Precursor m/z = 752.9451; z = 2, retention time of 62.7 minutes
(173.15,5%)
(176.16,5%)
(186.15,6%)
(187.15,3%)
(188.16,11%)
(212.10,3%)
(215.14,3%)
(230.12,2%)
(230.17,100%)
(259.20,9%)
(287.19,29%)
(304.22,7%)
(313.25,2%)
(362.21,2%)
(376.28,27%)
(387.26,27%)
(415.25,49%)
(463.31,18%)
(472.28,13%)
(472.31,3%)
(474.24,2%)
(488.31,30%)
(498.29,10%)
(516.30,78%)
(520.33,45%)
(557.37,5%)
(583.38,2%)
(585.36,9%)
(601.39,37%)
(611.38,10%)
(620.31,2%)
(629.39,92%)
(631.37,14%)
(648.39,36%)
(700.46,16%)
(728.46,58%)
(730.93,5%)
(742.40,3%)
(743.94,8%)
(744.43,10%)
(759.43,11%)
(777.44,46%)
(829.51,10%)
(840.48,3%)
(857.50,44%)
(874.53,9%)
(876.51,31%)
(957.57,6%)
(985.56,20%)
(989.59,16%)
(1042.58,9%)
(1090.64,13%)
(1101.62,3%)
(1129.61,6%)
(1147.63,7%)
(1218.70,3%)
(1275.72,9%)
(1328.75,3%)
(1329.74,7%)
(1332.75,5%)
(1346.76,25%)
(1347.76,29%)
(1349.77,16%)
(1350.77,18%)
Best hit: [TMT6plex]-GQTLVEQGSK[TMT6plex]
Confidence in the match: confident, 99%
Modifications: a TMT 6/10/11-plex tag on the N-terminus and a TMT 6/10/11-plex tag on K10; Calculated monoisotopic mass: 1503.8663 Da; Error: +6.2 ppm; Share of listed intensity explained: 82%; Backbone bonds with an ion: 9 of 9; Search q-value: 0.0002; Source protein: Efflux transporter, RND family, MFP subunit (Dhaf_4521, B8FWM4); Neutral mass: 1503.876 Da
Peak identities: [(187.15, "int TL-CO"), (212.10, "int QT-H2O"), (215.14, "int TL"), (230.12, "int QT"), (230.17, "cleaved tag"), (259.20, "a1"), (287.19, "b1"), (376.28, "y1"), (387.26, "a2"), (415.25, "b2"), (463.31, "y2"), (488.31, "a3"), (498.29, "b3-H2O"), (516.30, "b3"), (520.33, "y3"), (601.39, "a4"), (611.38, "b4-H2O"), (629.39, "b4"), (631.37, "y4-NH3"), (648.39, "y4"), (700.46, "a5"), (728.46, "b5"), (743.94, "precursor-H2O++"), (744.43, "precursor-NH3++"), (759.43, "y5-H2O"), (777.44, "y5"), (829.51, "a6"), (840.48, "b6-NH3"), (857.50, "b6"), (876.51, "y6"), (957.57, "a7"), (985.56, "b7"), (989.59, "y7"), (1042.58, "b8"), (1090.64, "y8"), (1101.62, "a9"), (1129.61, "b9"), (1218.70, "y9")]

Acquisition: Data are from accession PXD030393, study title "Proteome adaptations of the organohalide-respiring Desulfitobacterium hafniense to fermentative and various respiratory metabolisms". Source species: Desulfitobacterium hafniense DCB-2. Recorded for this sample: strain: DCB-2; material: cells; extract: OFF-Gel peptide fraction; fraction: 07. The proteins underwent trypsin digestion. Spectra were recorded on Orbitrap Fusion Lumos using HCD fragmentation.